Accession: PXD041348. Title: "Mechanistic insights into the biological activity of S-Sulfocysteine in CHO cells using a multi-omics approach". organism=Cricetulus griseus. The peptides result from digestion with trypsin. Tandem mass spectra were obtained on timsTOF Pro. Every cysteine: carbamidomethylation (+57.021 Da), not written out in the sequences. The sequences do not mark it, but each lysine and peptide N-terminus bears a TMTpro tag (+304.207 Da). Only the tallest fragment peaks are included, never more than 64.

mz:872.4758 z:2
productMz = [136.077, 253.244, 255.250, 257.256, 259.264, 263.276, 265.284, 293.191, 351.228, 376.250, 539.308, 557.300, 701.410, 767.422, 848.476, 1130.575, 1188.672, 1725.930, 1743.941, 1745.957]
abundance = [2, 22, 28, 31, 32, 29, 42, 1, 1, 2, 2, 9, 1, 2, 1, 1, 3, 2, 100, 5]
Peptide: AYVEEFSYK (prob. 0.90)
Modified residues: only the fixed ones; Elemental formula: C70[13C]14H124N12[15N]4O23; Bond coverage: 6 of 8; Observed mass: 1742.937 Da; Order not fixed by the main ion series: V3-E4, Y8-K9
Matched peaks: Imm-Y (136.08); b1+ (376.25); b2+ (539.31); y3+ (701.41); b4+ (767.42); y4+ (848.48); b7+ (1130.58); precursor+ (1743.94)